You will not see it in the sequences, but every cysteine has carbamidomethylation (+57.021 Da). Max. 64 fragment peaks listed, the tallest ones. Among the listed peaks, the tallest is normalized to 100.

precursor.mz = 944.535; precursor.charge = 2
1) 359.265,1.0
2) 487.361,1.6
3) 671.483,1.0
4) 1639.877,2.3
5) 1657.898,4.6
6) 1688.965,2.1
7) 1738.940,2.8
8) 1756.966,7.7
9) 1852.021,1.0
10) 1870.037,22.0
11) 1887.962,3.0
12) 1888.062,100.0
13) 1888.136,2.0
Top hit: QAKCLETGETVAIKKVL
ID confidence: 90%
Modified residues: only the fixed ones
Chemical formula: C82H146N22O26S
Calculated mass: 1887.0499 Da
Neutral mass: 1887.055 Da
Assignments:
1) 359.265,1.0 [y3]
2) 487.361,1.6 [y4]
3) 671.483,1.0 [y6]
4) 1639.877,2.3 [b15-H2O]
5) 1657.898,4.6 [b15]
6) 1688.965,2.1 [y15]
7) 1738.940,2.8 [?]
8) 1756.966,7.7 [b16]
9) 1852.021,1.0 [?]
10) 1870.037,22.0 [?]
11) 1887.962,3.0 [?]
12) 1888.062,100.0 [parent]
13) 1888.136,2.0 [?]

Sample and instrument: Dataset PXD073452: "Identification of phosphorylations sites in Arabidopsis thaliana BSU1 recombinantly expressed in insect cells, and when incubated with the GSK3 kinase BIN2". Sample origin: Arabidopsis thaliana. The protein sample was treated with chymotrypsin for digestion.